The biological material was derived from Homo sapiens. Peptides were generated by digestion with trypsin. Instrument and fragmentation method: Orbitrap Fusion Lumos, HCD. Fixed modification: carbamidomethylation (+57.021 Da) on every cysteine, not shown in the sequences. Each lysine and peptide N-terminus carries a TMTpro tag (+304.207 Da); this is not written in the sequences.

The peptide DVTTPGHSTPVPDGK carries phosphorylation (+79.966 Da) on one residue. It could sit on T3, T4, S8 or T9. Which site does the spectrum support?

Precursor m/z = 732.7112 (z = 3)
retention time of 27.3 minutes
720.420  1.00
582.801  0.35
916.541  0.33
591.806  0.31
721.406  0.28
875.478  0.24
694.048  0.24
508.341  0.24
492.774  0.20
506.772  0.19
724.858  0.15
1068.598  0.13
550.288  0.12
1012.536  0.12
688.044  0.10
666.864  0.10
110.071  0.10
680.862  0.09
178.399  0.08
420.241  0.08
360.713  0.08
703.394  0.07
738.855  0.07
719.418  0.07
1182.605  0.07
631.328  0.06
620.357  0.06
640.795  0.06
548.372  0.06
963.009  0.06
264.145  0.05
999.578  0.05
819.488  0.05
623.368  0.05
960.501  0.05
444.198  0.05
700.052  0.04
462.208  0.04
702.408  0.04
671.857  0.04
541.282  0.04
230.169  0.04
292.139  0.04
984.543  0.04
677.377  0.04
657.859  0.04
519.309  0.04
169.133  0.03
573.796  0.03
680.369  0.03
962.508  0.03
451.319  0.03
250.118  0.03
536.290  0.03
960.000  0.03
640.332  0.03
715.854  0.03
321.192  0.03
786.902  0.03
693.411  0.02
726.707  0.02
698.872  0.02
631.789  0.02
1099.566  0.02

T9 is the modified position, so the peptide reads DVTTPGHST(ph)PVPDGK. Compatible with b8(2+) at 550.288 and b8 at 1099.566: T9. Not compatible: S8. What is seen for b7(2+) at 506.772, b4 at 721.406 and b6 at 875.478 fits T9 and does not fit T4. Ion evidence (b7(2+) at 506.772, b4 at 721.406 and b6 at 875.478) fits T9, not T3.

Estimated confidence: 98%
Fragment matches:
mz,ion
451.319,y1
508.341,y2
623.368,y3
720.420,y4
360.713,y4(2+)
819.488,y5
916.541,y6
420.241,b1
519.309,b2
620.357,b3
721.406,b4
875.478,b6
1012.536,b7
506.772,b7(2+)
1099.566,b8
550.288,b8(2+)
640.795,b9(2+)
738.855,b11(2+)
702.408,y4-H2O
999.578,y7-H3PO4
703.394,b4-H2O
541.282,b8-H2O(2+)
1182.605,b9-H3PO4
591.806,b9-H3PO4(2+)
631.789,b9-H2O(2+)
640.332,b10-H3PO4(2+)
693.411,a4
984.543,a7
700.052,p-H3PO4(3+)
726.707,p-H2O(3+)
292.139,int. PGH
110.071,Imm-H